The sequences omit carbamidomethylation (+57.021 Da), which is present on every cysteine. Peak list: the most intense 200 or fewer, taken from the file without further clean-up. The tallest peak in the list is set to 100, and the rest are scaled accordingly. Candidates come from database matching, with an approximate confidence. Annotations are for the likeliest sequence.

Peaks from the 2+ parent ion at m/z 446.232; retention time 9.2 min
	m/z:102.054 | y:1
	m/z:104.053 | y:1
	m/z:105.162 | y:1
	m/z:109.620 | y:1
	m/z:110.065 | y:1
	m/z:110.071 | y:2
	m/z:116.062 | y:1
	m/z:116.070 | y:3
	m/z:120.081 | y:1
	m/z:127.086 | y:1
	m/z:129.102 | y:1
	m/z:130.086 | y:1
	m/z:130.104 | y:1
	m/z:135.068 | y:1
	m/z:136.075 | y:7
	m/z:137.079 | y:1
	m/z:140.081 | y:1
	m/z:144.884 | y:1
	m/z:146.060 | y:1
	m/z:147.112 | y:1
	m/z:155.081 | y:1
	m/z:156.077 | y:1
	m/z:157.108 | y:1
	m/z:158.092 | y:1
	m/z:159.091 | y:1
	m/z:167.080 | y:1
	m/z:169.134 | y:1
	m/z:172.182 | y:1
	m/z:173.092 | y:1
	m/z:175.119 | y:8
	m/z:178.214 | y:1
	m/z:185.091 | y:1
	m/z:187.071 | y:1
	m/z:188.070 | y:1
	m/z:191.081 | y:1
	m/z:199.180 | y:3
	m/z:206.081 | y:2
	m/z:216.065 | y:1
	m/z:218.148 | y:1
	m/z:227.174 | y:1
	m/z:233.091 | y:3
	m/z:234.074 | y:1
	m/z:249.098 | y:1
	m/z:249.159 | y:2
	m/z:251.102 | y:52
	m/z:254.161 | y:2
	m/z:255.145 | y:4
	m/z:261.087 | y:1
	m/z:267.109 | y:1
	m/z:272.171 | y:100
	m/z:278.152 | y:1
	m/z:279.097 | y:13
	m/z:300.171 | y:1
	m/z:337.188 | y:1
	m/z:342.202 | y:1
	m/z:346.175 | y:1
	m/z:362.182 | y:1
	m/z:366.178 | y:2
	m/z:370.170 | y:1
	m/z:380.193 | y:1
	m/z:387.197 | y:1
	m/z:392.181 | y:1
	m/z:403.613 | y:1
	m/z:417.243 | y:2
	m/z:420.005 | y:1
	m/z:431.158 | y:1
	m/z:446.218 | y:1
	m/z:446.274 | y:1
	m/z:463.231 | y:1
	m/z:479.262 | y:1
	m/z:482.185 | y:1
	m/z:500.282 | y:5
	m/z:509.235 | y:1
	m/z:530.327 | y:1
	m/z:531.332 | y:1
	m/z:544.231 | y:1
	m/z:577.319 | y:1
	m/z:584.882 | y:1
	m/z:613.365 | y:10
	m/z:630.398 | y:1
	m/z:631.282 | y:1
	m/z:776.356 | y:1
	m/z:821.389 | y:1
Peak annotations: 175.119 [y1], 272.171 [y2], 387.197 [y3], 500.282 [y4], 613.365 [y5], 279.097 [b2], 392.181 [b3], 157.108 [y1-H2O], 158.092 [y1-NH3], 254.161 [y2-H2O], 255.145 [y2-NH3], 370.170 [y3-NH3], 261.087 [b2-H2O], 251.102 [a2], 199.180 [internal II-CO], 227.174 [internal II], 342.202 [internal IID], 136.075 [immonium Y], 137.079 [immonium Y 13C]
Suggested sequence: DYIIDPR (0.99)
Molecular formula: C40H62N10O13
Theoretical neutral mass: 890.4498 Da
Matched intensity: 80%
Cleavages seen: 5 of 6
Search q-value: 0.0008

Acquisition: The protease used was trypsin. The measurements were made on Orbitrap Fusion Lumos.